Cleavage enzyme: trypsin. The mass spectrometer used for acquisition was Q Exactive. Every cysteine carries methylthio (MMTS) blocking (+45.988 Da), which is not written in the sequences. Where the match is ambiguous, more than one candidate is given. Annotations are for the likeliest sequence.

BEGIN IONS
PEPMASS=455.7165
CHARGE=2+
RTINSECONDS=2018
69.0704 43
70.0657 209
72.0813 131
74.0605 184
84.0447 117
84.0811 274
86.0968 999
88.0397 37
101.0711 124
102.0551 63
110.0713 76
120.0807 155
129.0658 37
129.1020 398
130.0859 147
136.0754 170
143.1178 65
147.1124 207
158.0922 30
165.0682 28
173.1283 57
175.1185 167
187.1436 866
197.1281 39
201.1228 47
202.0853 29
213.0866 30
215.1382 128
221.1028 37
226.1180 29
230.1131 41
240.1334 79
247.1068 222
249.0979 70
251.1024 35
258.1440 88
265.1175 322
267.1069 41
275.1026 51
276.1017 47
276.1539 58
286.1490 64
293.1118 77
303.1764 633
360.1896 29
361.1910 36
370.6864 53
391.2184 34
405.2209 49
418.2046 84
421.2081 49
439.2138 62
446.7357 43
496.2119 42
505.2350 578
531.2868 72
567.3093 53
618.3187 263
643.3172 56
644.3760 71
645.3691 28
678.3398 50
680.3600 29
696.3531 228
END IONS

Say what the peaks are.
* 175.1185 = y1
* 303.1764 = y2
* 418.2046 = y3
* 505.2350 = y4
* 618.3187 = y5
* 293.1118 = b2
* 158.0922 = y1-NH3
* 286.1490 = y2-NH3
* 275.1026 = b2-H2O
* 102.0551 = a1
* 265.1175 = a2
* 173.1283 = internal-IS-CO
* 201.1228 = internal-IS
* 84.0447 = imm E-H2O
* 86.0968 = imm L/I
* 88.0397 = imm D
* 101.0711 = imm Q
* 136.0754 = imm Y

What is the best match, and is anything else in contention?
EYISDQR (confident, 99%)

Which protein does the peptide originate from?
Lysophosphatidic acid:oleoyl-CoA acyltransferase 1 (LOA1, Q06508), residues 290 to 296.